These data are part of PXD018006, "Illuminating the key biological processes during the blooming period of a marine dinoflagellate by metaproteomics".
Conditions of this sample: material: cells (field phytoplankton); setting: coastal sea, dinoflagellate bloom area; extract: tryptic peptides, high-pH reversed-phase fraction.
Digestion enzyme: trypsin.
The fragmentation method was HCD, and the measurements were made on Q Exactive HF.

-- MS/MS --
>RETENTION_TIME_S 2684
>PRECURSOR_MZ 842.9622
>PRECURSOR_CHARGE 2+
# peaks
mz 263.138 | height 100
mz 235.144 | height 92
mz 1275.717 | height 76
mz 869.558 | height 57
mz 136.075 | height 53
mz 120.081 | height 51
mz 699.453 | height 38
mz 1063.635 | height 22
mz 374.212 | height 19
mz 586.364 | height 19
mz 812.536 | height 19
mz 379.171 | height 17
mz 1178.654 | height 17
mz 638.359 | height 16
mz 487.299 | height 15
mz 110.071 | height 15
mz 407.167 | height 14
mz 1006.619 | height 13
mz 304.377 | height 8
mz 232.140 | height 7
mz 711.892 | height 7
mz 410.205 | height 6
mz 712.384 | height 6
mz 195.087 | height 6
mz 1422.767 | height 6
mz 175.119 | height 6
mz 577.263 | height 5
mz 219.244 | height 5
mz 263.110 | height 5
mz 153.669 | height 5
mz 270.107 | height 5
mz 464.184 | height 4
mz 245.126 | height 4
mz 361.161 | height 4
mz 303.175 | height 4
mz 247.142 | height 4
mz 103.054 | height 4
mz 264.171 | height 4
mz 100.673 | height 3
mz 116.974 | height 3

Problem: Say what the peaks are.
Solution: b2 at 263.138, a2 at 235.144, y13 at 1275.717, y9 at 869.558, imm Y at 136.075, imm F at 120.081, y7 at 699.453, y11 at 1063.635, y4 at 374.212, y6 at 586.364, y8 at 812.536, y12 at 1178.654, y13++ at 638.359, y5 at 487.299, imm H at 110.071, int(PDGH) at 407.167, y10 at 1006.619, y2 at 232.140, y14++ at 711.892, b3 at 410.205, int(GH) at 195.087, y14 at 1422.767, y1 at 175.119, int(PDG) at 270.107, int(PDGHG) at 464.184, b2-H2O at 245.126, y3 at 303.175, int(VF) at 247.142

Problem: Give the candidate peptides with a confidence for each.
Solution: YVFPDGHGIIVLAAGR
Probability: 99%

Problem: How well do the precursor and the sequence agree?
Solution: The m/z calculates to 842.9621, so the error is +0.1 ppm.

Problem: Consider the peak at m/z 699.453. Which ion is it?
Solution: The peak at m/z 699.453 belongs to y7, i.e. the last 7 residues (IVLAAGR), charge 1+.